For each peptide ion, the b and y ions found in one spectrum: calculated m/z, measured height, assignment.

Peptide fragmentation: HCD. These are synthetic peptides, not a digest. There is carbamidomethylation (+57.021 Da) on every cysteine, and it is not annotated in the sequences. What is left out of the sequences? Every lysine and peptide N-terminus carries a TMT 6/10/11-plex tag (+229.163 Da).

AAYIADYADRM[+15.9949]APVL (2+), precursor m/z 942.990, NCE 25
301.207/250 (b1); 328.223/250 (y3); 372.244/250 (b2); 535.308/250 (b3); 648.392/500 (b4); 702.397/500 (y6); 779.382/250 (b12^2); 834.456/1000 (b6)
877.443/750 (b14^2); 1051.524/500 (y9); 1183.583/250 (b9)

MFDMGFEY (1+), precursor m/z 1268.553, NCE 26
361.211/190 (b1); 508.279/210 (b2); 623.306/1000 (b3); 646.254/20 (y5); 754.347/410 (b4); 811.368/350 (b5); 908.349/20 (y7); 958.436/550 (b6)
1087.479/880 (b7)

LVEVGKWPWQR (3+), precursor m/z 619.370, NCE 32
175.119/470 (y1); 303.178/30 (y2); 343.254/260 (b1); 442.323/130 (b2); 489.257/20 (y3); 542.860/460 (b6^2); 565.327/30 (y6^2); 571.365/310 (b3)
586.310/240 (y4); 593.838/110 (y7^2); 635.900/1000 (b7^2); 643.372/490 (y8^2); 670.434/80 (b4); 684.426/40 (b8^2); 707.893/190 (y9^2); 727.455/30 (b5)
757.427/480 (y10^2); 772.389/100 (y5); 777.466/340 (b9^2); 841.495/650 (b10^2); 1186.668/30 (y7)

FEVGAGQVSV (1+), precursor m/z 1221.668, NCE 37
205.118/20 (y2); 377.239/340 (b1); 506.281/1000 (b2); 605.350/300 (b3); 662.371/380 (b4); 733.408/200 (b5); 790.430/180 (b6); 918.488/240 (b7)
1017.557/40 (b8); 1104.589/20 (b9)